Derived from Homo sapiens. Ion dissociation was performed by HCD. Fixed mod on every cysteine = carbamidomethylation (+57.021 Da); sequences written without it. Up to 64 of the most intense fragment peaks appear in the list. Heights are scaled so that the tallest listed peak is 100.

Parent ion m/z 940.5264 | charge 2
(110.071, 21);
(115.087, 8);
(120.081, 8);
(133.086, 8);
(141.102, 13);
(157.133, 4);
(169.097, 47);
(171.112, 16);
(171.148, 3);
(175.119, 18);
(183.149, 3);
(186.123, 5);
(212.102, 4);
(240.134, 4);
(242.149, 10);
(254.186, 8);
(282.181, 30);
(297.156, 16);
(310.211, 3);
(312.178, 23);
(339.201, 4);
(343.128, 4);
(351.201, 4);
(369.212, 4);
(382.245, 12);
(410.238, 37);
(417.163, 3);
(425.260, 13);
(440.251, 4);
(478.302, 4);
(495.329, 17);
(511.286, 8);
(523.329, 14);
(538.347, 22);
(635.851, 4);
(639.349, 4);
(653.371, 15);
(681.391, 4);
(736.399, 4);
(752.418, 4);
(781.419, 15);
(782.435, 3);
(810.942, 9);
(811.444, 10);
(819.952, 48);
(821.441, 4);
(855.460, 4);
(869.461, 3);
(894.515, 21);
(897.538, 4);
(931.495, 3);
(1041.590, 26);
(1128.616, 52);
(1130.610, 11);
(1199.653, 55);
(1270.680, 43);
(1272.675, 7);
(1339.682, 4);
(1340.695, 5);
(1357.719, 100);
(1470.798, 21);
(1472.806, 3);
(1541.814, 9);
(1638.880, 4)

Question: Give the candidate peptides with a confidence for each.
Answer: LGAPAISAASFLQDLIHR
Conf.: secure

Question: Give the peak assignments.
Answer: y1+ (175.12), y2+ (312.18), y3+ (425.26), y4+ (538.35), y5+ (653.37), y6+ (781.42), y7+ (894.52), y8+ (1041.59), y9+ (1128.62), y10+ (1199.65), y11+ (1270.68), y11++ (635.85), y12+ (1357.72), y13+ (1470.80), y14+ (1541.81), y15+ (1638.88), y15++ (819.95), y16++ (855.46), b2+ (171.11), b3+ (242.15), b4+ (339.20), b5+ (410.24), b6+ (523.33), b8+ (681.39), b9+ (752.42), y12-NH3+ (1340.70), y15-H2O++ (810.94), y15-NH3++ (811.44), b10-H2O+ (821.44), a5+ (382.25), a6+ (495.33), int AP-CO (141.10), int AP (169.10), int APA (240.13), int PAI (282.18), int GAPA (297.16), int PAIS (369.21), int PAISA (440.25), int PAISAA (511.29), immonium H (110.07), immonium F (120.08)